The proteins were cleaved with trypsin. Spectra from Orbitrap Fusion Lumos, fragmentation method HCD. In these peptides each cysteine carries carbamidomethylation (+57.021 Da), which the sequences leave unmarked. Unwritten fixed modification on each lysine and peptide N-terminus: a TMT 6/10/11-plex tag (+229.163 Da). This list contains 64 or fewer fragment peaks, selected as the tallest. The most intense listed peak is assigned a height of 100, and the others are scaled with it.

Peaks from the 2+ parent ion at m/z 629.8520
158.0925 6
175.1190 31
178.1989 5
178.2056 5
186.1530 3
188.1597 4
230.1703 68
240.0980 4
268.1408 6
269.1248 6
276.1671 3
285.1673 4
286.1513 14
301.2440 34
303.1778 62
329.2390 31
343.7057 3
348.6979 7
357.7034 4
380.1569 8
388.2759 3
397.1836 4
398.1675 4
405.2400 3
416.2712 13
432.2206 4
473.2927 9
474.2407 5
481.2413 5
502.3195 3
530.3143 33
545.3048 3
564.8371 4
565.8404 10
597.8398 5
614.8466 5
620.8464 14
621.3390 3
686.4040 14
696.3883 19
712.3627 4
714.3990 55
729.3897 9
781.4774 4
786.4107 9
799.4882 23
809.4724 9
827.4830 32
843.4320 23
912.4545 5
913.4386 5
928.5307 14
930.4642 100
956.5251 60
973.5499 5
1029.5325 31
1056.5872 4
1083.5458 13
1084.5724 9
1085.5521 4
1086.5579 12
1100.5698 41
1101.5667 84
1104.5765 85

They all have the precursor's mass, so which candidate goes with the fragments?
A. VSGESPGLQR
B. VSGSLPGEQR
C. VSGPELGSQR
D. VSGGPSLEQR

D
How many b and y ions does each candidate match? 10 for A, 12 for B, 10 for C and 15 for D.

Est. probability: 99%
Annotation:
m/z 930.4642: y9
m/z 230.1703: whole tag
m/z 303.1778: y2
m/z 956.5251: b8
m/z 714.3990: b6
m/z 301.2440: a1
m/z 530.3143: b4
m/z 827.4830: b7
m/z 329.2390: b1
m/z 175.1190: y1
m/z 843.4320: y8
m/z 799.4882: a7
m/z 696.3883: b6-H2O
m/z 686.4040: a6
m/z 928.5307: a8
m/z 286.1513: y2-NH3
m/z 620.8464: precursor-H2O^2
m/z 416.2712: b2
m/z 729.3897: y6
m/z 473.2927: b3
m/z 786.4107: y7
m/z 809.4724: b7-H2O
m/z 158.0925: y1-NH3
m/z 913.4386: y9-NH3
m/z 912.4545: y9-H2O
m/z 712.3627: y6-NH3
m/z 432.2206: y3
m/z 285.1673: y2-H2O
m/z 545.3048: y4
m/z 621.3390: precursor-NH3^2
m/z 502.3195: a4
m/z 388.2759: a2